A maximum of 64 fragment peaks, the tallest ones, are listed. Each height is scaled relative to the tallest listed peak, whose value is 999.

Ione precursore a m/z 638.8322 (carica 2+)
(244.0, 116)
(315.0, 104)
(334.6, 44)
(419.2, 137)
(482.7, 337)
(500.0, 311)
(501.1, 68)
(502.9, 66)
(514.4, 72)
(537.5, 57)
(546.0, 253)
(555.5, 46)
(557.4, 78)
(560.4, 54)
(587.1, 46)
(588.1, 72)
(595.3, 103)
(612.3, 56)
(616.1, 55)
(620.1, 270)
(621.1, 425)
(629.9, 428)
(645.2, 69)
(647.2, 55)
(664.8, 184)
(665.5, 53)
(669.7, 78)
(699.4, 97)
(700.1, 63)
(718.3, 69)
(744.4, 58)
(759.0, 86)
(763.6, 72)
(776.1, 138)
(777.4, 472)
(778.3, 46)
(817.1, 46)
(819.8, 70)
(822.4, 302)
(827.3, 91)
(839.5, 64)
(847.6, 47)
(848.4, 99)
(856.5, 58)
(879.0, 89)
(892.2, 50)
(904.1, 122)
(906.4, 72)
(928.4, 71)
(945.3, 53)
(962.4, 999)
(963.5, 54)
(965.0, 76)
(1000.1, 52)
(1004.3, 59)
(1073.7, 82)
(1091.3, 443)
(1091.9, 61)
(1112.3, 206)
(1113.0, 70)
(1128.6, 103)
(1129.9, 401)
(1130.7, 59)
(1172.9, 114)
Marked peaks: y6 777.4, y7 848.4, y8 962.4, y9 1091.3, y9++ 546.0, b3 315.0, b5 500.0, b6 647.2, b7 776.1, b8 904.1, y5-H2O 612.3, y8-NH3 945.3, b7-NH3 759.0, b9-NH3 1000.1, b10-H2O 1112.3, p-H2O++ 629.9, y6 iso1 778.3, y8 iso1 963.5
Top candidate: NAENAFEQLLK (confidence 99%)
Formula: C56H89N15O19 | Calculated monoisotopic mass: 1275.6459 Da | Precursor error: +3.1 ppm | Bonds covered: 7 of 10 | Protein: Glutamate 5-kinase (proB, A0A2T5IFU8) | Protein positions: 123-133 | Protein's organism: Trichococcus patagoniensis | Observed mass: 1275.650 Da

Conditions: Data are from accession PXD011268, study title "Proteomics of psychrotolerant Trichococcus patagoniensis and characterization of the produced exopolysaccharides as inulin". Source organism: Trichococcus patagoniensis. The sample: strain: DSM 18806T; material: cells; treatment: growth at 30 °C; extract: French press lysate, in-gel tryptic digest; fraction: gel slice c. The proteins underwent trypsin digestion. Precursors were fragmented using CID; instrument: LTQ Orbitrap. Fragment masses are of low resolution, good to about 0.5 m/z.